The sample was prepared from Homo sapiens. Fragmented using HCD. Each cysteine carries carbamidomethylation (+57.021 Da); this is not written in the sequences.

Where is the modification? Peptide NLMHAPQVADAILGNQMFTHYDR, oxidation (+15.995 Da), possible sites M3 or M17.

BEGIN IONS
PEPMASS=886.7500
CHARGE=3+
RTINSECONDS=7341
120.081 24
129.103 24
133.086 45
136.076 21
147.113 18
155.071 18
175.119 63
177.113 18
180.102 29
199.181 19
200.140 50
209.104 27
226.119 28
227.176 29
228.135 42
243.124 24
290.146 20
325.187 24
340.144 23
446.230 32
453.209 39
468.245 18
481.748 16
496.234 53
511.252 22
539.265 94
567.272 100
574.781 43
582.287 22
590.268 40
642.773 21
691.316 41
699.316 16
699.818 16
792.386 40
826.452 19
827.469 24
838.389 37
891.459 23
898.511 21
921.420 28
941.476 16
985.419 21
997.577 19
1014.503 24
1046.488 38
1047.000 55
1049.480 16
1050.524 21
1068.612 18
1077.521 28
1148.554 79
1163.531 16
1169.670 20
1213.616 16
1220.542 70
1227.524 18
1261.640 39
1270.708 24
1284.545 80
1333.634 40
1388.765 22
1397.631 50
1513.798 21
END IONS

Judged by b10++ at 539.265, b5+ at 567.272 and y10+ at 1284.545, the fit is to M17 and not to M3. The answer is M17, corresponding to NLMHAPQVADAILGNQM[Oxidation]FTHYDR.

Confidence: good
What each peak is: 175.119: y1+; 290.146: y2+; 453.209: y3+; 590.268: y4+; 691.316: y5+; 838.389: y6+; 985.419: y7+; 1227.524: y9+; 1284.545: y10+; 642.773: y10++; 1397.631: y11+; 699.316: y11++; 228.135: b2+; 496.234: b4+; 567.272: b5+; 792.386: b7+; 891.459: b8+; 446.230: b8++; 481.748: b9++; 1077.521: b10+; 539.265: b10++; 1148.554: b11+; 574.781: b11++; 1261.640: b12+; 921.420: y7-CH4SO+; 1049.480: y8-CH4SO+; 1163.531: y9-CH4SO+; 1220.542: y10-CH4SO+; 1333.634: y11-CH4SO+; 200.140: a2+; 199.181: int. IL-CO; 209.104: int. HA; 226.119: int. PQ; 227.176: int. IL; 325.187: int. PQV; 340.144: int. MHA; 511.252: int. PQVAD; 582.287: int. PQVADA; 120.081: Imm-F; 136.076: Imm-Y; 699.818: y11++ isotope